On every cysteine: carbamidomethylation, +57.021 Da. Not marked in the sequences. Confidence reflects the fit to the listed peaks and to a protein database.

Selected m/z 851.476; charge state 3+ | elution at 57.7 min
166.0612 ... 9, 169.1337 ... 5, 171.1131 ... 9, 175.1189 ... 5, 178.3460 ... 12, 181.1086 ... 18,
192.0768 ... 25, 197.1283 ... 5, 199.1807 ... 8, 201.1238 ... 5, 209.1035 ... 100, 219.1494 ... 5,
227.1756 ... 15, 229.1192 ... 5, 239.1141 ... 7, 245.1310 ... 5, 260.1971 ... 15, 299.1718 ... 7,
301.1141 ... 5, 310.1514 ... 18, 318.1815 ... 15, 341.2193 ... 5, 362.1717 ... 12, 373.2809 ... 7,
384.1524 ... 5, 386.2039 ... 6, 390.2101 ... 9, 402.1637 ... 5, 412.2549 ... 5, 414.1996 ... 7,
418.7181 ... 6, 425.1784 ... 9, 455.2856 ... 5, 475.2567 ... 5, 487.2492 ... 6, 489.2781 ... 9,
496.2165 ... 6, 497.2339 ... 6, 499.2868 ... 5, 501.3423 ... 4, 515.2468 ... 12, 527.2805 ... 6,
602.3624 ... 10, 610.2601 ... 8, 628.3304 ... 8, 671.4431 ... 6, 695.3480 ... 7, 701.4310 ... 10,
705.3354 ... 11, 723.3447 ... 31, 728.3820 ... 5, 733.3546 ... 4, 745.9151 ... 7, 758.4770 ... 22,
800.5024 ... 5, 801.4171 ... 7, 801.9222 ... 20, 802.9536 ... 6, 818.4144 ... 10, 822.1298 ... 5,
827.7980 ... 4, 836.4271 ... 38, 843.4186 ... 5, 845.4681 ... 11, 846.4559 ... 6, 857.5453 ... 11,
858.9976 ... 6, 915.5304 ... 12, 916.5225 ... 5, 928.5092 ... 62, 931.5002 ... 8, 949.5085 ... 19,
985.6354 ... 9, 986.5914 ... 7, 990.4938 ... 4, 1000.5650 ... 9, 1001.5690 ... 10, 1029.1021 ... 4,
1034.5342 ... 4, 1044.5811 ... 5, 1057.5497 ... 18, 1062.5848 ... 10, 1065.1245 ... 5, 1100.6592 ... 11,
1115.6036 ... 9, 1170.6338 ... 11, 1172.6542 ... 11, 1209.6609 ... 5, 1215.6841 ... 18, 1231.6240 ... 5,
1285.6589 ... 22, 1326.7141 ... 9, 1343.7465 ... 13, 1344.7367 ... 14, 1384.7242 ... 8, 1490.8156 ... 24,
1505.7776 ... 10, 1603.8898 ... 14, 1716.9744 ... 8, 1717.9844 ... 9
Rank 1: AHTDAGGIILLFQDDKVSGLQLLK - likely; alternatively AHTDAGGLILLFQDDKVSGLQLLK - long shot
The sequence fits with Ile and with Leu.
Measured neutral mass: 2551.406 Da
Peak annotations (first sequence):
ion	m/z
b2	209.1035
b9	836.4271
b8	723.3447
y13	1490.8156
y7	758.4770
b10	949.5085
y11	1215.6841
a2	181.1086
b3	310.1514
y2	260.1971
internal II	227.1756
y14	1603.8898
y12	1343.7465
b8++	362.1717
y16++	915.5304
y22++	1172.6542
y8	857.5453
y10	1100.6592
b8-H2O	705.3354
precursor-H2O+++	845.4681
b9-H2O	818.4144
b11	1062.5848
y12-NH3	1326.7141
y9	985.6354
y15 iso1	1717.9844
b4	425.1784
b10-H2O	931.5002
b7	610.2601
internal II-CO	199.1807
y15	1716.9744
internal HT	239.1141
internal GLQ	299.1718
y3	373.2809
a8	695.3480
y13++	745.9151
internal SGLQ	386.2039
b9++	418.7181
b5	496.2165
y15++	858.9976
y6	671.4431
b10++	475.2567
b12	1209.6609
internal DAGG	301.1141
internal GGII	341.2193
b11-H2O	1044.5811
internal GLQL	412.2549
y23+++	827.7980
y4	501.3423
y19++	1029.1021
Another precursor seems to contribute: AVFVDLEPTVIDEVR (2+, m/z 851.46): b2 171.1131, y1 175.1189, b3 318.1815, y8 928.5092, y9 1057.5497, y10 1170.6338, y11 1285.6589, y12 1384.7242

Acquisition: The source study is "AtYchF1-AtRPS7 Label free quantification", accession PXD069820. The origin of the sample is Arabidopsis thaliana. Conditions of this sample: material: whole seedlings; time: 11 days old. Digestion protease: trypsin. Acquisition: HCD on Orbitrap Fusion Lumos.